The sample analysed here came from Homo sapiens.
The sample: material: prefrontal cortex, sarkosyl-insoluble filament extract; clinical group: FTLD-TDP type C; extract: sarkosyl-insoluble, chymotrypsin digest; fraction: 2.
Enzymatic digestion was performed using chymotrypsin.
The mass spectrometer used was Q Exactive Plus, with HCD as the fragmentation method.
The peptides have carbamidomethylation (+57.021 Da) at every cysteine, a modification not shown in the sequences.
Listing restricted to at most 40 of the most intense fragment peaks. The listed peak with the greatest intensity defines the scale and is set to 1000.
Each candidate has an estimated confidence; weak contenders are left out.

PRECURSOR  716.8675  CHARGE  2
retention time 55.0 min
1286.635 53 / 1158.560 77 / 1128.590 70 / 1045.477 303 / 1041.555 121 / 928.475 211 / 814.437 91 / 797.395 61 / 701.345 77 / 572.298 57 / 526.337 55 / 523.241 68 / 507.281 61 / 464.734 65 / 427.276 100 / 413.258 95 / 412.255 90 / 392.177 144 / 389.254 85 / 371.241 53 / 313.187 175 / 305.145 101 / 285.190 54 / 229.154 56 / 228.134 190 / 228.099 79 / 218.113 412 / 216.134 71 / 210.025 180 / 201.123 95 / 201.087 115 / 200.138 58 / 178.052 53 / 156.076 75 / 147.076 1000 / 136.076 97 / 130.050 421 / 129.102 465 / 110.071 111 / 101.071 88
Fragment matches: 147.076 is y1 +Q; 218.113 is y2 +A; 305.145 is y3 +S; 392.177 is y4 +S; 216.134 is b2 +SK; 572.298 is b5 +NLE; 701.345 is b6 +E; 814.437 is b7 +L; 928.475 is b8 +N; 464.734 is b8^2; 1041.555 is b9 +I; 1128.590 is b10 +S; 130.050 is y1-NH3; 201.087 is y2-NH3; 797.395 is b7-NH3; 200.138 is int. NL-CO; 201.123 is int. IS; 228.134 is int. NL; 101.071 is immonium Q
Leading candidate: SKNLEELNISSAQ (confidence 0.98)
PTMs: none
Monoisotopic mass: 1431.7205 Da
Error: -0.1 ppm
Share of listed intensity explained: 59%
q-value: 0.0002
From protein: Small ribosomal subunit protein uS17m (MRPS17, Q9Y2R5)
Location: 118-130
Precursor neutral mass: 1431.720 Da
Order not shown by the fragments: S1-K2, N3-E5